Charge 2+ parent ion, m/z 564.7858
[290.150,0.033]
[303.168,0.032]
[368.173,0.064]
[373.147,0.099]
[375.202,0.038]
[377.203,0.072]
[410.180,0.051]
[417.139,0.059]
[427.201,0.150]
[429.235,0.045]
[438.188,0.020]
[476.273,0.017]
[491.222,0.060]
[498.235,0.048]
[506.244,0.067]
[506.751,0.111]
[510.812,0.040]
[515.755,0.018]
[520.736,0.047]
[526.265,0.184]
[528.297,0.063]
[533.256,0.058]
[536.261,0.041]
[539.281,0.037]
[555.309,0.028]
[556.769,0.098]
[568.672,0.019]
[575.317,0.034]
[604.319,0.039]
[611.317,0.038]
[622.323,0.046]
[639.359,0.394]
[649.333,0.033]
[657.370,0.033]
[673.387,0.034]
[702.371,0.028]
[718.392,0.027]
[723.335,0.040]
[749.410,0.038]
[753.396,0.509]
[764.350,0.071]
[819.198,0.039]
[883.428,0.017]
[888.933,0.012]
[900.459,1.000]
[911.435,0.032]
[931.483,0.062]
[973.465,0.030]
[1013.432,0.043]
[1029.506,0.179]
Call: VEFNLVHDR
Certainty: 0.99
Not ruled out: none
Molecular formula: C50H77N15O15
Precursor error: -13.6 ppm
Explained intensity: 66%
Bonds covered: 7 of 8
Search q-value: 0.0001
Protein match: coproporphyrinogen oxidase (PDIGIT_LOCUS3961, A0A9W4U8T4)
Residues: 368-376
Organism: Periconia digitata
Precursor neutral mass: 1127.557 Da
Specificity: one end was not made by the enzyme
Stretches of unproven order: D8-R9
Fragment annotation:
* 900.459 = y7
* 753.396 = y6
* 639.359 = y5
* 526.265 = y4
* 1029.506 = y8
* 427.201 = y3
* 506.751 = y8-NH3 2+
* 377.203 = y6 2+
* 506.244 = y8-H2O 2+
* 410.180 = y3-NH3
* 622.323 = y5-NH3
* 375.202 = int(FNL)
* 290.150 = y2
* 702.371 = b6
* 883.428 = y7-NH3

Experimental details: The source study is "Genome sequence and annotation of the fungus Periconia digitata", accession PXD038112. Sample source (organism): Periconia digitata. The peptides come from proteins digested with trypsin. Data acquired on timsTOF Pro.